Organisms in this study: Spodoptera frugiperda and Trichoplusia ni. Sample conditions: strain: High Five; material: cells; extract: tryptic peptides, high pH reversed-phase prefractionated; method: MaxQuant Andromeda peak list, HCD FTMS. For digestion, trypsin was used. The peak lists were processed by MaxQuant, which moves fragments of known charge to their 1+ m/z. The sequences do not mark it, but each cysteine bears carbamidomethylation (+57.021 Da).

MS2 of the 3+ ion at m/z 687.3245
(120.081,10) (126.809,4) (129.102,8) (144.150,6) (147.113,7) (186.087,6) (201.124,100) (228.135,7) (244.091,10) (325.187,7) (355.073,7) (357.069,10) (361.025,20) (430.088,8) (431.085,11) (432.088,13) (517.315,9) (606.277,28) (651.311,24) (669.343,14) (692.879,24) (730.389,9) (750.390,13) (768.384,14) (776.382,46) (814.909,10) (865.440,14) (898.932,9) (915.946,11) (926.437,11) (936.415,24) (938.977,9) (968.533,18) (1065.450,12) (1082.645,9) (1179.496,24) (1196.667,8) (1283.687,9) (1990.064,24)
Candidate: QAAVDPSVLNECGLDENTK
Conf.: 90%
Mods: only the fixed ones
Monoisotopic mass: 2058.9528 Da
Precursor mass error: -0.5 ppm
Intensity explained: 33%
From protein: Eukaryotic translation initiation factor 2 subunit 1 (LOC113494236, A0A7E5VJ08)
Residues: 153-171
Taxon: Trichoplusia ni
Stretches of unproven order: Q1-V8, G13-L14, D15-T18
Explained peaks: 147.113 (y1) | 606.277 (y5) | 776.382 (y7) | 936.415 (y8) | 1065.450 (y9) | 1179.496 (y10) | 768.384 (b8) | 129.102 (y1-H2O) | 651.311 (b7-H2O) | 750.390 (b8-H2O)